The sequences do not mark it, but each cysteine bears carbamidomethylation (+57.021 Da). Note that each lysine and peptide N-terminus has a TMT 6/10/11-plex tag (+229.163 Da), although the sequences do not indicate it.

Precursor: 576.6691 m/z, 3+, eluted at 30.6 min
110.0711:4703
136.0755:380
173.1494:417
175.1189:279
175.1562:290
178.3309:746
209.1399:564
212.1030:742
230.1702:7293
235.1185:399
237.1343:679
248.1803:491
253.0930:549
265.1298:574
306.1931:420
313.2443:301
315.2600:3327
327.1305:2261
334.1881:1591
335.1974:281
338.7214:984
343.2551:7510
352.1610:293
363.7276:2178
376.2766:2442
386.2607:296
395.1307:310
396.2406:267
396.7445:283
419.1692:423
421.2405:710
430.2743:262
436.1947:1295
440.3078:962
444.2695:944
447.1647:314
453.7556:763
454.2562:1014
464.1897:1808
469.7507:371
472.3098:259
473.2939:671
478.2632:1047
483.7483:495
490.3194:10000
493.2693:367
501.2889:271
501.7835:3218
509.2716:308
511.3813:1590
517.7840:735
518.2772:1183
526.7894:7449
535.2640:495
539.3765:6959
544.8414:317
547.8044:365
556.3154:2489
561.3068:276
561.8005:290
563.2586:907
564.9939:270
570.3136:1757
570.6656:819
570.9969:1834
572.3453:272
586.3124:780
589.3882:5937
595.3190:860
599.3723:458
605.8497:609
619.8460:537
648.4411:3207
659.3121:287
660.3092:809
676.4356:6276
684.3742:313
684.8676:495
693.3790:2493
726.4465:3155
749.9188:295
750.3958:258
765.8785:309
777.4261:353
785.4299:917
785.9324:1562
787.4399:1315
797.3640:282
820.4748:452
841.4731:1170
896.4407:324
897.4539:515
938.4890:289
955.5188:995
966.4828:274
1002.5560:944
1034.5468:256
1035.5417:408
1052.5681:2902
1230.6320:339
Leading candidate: IPVHPNDHVNK - 0.99
Formula: C72[13C]8H128N20[15N]2O20; Calculated mass: 1726.9884 Da; Bonds covered: 10 of 10; Source protein: Fumarate hydratase, mitochondrial (FH, P07954); Species: Homo sapiens
Labelled peaks: 376.2766 y1, 490.3194 y2, 589.3882 y3, 726.4465 y4, 363.7276 y4++, 841.4731 y5, 421.2405 y5++, 955.5188 y6, 478.2632 y6++, 1052.5681 y7, 526.7894 y7++, 595.3190 y8++, 693.3790 y10++, 343.2551 b1, 440.3078 b2, 539.3765 b3, 676.4356 b4, 338.7214 b4++, 444.2695 b6++, 1002.5560 b7, 501.7835 b7++, 570.3136 b8++, 619.8460 b9++, 472.3098 y2-H2O, 473.2939 y2-NH3, 938.4890 y6-NH3, 469.7507 y6-NH3++, 1035.5417 y7-NH3, 517.7840 y7-H2O++, 518.2772 y7-NH3++, 586.3124 y8-H2O++, 684.3742 y10-H2O++, 684.8676 y10-NH3++, 493.2693 b7-NH3++, 561.3068 b8-H2O++, 561.8005 b8-NH3++, 315.2600 a1, 511.3813 a3, 648.4411 a4, 570.6656 parent-H2O+++, 570.9969 parent-NH3+++, 209.1399 internal VH-CO, 212.1030 internal PN, 235.1185 internal HP, 237.1343 internal VH, 253.0930 internal DH, 327.1305 internal PND, 334.1881 internal PVH, 352.1610 internal DHV, 464.1897 internal HPND, 563.2586 internal PNDHV, 660.3092 internal PVHPND, 110.0711 immonium H, 230.1702 whole tag

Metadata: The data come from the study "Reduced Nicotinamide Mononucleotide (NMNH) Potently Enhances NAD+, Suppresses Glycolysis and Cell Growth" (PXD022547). Sample from Homo sapiens. The sample was digested using trypsin. Peptides were fragmented with HCD and the spectra were recorded on Orbitrap Fusion Lumos.